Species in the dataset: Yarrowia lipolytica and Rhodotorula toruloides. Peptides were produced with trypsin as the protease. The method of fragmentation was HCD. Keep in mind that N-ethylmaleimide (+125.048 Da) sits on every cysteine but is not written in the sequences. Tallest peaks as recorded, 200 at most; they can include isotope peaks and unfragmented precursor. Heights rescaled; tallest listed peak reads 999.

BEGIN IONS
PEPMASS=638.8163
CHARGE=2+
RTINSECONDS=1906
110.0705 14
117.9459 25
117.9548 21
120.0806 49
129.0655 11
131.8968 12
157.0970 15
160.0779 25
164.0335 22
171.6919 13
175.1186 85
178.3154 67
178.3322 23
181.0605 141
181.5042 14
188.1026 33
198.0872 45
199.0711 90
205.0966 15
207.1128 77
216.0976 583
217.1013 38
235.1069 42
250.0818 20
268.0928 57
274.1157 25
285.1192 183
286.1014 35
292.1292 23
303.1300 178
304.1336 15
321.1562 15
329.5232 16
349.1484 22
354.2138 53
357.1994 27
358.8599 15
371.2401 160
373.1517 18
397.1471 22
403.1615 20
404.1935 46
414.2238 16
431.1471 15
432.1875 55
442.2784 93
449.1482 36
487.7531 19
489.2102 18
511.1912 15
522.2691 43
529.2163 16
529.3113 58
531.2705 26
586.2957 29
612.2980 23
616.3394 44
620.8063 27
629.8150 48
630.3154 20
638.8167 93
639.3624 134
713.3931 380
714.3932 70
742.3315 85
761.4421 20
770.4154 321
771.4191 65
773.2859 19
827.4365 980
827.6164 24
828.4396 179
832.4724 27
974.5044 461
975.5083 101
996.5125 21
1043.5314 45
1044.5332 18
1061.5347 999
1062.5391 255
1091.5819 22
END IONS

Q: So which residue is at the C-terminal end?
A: Arginine, R.

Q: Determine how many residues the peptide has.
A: Residue count: 13.

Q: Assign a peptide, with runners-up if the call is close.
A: SQSFGGPSSAPVR
ID confidence: firm, 99%
Other candidates: none found

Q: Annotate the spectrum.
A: Imm-F = 120.0806, y(1)+ = 175.1186, a(2)+ = 188.1026, b(2)-H2O+ = 198.0872, b(2)-NH3+ = 199.0711, int(FG) = 205.0966, int(SF-CO) = 207.1128, b(2)+ = 216.0976, b(2)+ iso1 = 217.1013, int(SF) = 235.1069, int(SFG-H2O) = 274.1157, b(3)-H2O+ = 285.1192, b(3)-NH3+ = 286.1014, int(SFG) = 292.1292, b(3)+ = 303.1300, b(3)+ iso1 = 304.1336, int(SFGG) = 349.1484, y(3)-NH3+ = 354.2138, y(7)++ = 357.1994, y(3)+ = 371.2401, y(9)++ = 414.2238, b(4)-H2O+ = 432.1875, y(4)+ = 442.2784, y(10)++ = 487.7531, b(5)-H2O+ = 489.2102, y(11)-H2O++ = 522.2691, y(5)+ = 529.3113, y(11)++ = 531.2705, y(12)-H2O++ = 586.2957, y(6)+ = 616.3394, p-H2O++ = 629.8150, p-H2O++ iso1 = 630.3154, p++ = 638.8167, y(7)+ = 713.3931, y(7)+ iso1 = 714.3932, y(8)+ = 770.4154, y(8)+ iso1 = 771.4191, y(9)+ = 827.4365, y(9)+ iso1 = 828.4396, y(10)+ = 974.5044, y(10)+ iso1 = 975.5083, y(11)-H2O+ = 1043.5314, y(11)-H2O+ iso1 = 1044.5332, y(11)+ = 1061.5347, y(11)+ iso1 = 1062.5391

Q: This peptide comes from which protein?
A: FGENESH: predicted gene_7.204 protein (FGENESH: predicted gene_7.204, A0A0K3CG96, Rhodotorula toruloides), residues 499 to 511; number of other genes with the same peptide: 3.

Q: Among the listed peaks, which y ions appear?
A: y1, y3, y4, y5, y6, y7, y8, y9, y10 and y11.